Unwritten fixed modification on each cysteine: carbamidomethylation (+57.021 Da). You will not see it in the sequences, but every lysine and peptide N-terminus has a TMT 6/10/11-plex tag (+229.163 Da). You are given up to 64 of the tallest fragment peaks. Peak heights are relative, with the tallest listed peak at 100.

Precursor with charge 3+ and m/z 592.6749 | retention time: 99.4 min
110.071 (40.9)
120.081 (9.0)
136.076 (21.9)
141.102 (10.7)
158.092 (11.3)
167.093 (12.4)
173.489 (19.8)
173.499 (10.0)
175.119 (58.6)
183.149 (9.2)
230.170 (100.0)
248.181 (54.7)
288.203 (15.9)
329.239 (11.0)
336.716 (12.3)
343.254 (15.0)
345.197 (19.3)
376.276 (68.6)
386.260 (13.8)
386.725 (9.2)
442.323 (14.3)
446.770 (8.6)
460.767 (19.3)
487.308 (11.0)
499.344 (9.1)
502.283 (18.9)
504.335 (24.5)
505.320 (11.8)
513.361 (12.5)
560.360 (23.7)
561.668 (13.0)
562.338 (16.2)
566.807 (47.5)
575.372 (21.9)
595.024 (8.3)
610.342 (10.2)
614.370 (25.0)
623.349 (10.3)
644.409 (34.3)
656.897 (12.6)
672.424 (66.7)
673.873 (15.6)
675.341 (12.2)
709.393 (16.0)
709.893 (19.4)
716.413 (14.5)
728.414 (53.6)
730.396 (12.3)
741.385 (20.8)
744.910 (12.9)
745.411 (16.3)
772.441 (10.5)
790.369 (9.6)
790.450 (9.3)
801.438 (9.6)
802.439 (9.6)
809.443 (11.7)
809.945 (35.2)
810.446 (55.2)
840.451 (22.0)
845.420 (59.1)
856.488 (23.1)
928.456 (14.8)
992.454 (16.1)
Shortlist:
  DMSKPDLTAALR	99%
Modifications: only the fixed ones | Elemental formula: C71[13C]8H136N18[15N]2O23S | Monoisotopic mass: 1775.0017 Da | Precursor error: +0.7 ppm | Explained intensity: 31% | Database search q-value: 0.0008
Explained peaks:
m/z 158.092: y1-NH3
m/z 175.119: y1
m/z 230.170: whole tag
m/z 288.203: y2
m/z 345.197: b1
m/z 460.767: b4(2+)
m/z 566.807: b6(2+)
m/z 623.349: b7(2+)
m/z 644.409: y6
m/z 673.873: b8(2+)
m/z 709.393: b9(2+)
m/z 709.893: b9(2+)+i
m/z 716.413: y11(2+)
m/z 744.910: b10(2+)
m/z 745.411: b10(2+)+i
m/z 856.488: y8

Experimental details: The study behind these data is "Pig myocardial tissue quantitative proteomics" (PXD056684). The sample derives from Sus scrofa domesticus. Sample details: strain: Large White; material: myocardial tissue. Digestion: trypsin. Setup: Orbitrap Fusion, HCD.